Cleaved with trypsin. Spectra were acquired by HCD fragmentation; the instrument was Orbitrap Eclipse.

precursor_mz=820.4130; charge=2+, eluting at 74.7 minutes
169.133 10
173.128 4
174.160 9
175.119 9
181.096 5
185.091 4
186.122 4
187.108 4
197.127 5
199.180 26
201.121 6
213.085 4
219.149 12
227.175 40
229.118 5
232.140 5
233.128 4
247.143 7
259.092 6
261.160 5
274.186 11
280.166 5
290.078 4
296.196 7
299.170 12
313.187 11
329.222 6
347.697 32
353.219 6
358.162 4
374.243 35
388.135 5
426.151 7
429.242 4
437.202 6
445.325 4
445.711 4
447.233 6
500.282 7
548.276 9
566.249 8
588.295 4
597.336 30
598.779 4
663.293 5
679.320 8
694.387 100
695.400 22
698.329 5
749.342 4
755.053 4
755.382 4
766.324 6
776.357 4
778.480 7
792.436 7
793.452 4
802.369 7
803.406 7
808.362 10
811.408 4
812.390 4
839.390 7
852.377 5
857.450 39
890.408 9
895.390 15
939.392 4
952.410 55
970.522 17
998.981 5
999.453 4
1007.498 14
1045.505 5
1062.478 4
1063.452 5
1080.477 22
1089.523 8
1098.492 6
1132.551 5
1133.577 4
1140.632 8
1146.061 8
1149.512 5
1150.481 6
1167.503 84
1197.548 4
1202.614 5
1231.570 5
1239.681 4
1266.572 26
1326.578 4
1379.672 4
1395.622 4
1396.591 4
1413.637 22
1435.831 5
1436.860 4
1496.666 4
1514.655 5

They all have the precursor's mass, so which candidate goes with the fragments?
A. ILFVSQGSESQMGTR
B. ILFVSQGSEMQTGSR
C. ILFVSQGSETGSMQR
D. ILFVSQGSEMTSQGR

D, namely ILFVSQGSEMTSQGR.

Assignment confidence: 90%
Peak identities:
1167.503 → y11
952.410 → y9
227.175 → b2
374.243 → b3
199.180 → a2
1266.572 → y12
1413.637 → y13
1080.477 → y10
895.390 → y8
808.362 → y7
175.119 → y1
548.276 → y5
679.320 → y6
447.233 → y4
1150.481 → y11-NH3
232.140 → y2
698.329 → y13-H2O++
1063.452 → y10-NH3
811.408 → prec-H2O++
1395.622 → y13-H2O